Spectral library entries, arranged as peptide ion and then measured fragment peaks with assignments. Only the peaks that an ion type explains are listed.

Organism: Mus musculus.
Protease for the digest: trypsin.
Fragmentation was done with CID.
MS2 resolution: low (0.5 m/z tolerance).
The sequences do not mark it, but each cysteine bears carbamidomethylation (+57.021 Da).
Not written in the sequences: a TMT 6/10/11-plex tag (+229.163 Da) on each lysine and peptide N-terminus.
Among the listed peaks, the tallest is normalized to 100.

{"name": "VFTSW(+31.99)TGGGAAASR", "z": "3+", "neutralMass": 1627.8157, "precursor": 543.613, "mz": [537.61,613.29,648.80,511.81,684.34,404.19,492.26,333.24,589.25,646.23,520.75,262.15,727.87,475.19,483.24,323.71,747.30,374.29,405.08,647.20], "intensity": [100,39,31,21,21,20,19,15,14,11,10,9,9,5,4,3,2,2,2,2], "annotation": ["precursor-18^3","b10^2","b11^2","b7-18^2","b12^2","y4","b6^2","y3","y7","y8","b7^2","y2","b13^2","y5","y10^2","y8^2","y9","y9^2","y4+i","y8+i"]}
Est. probability: 85%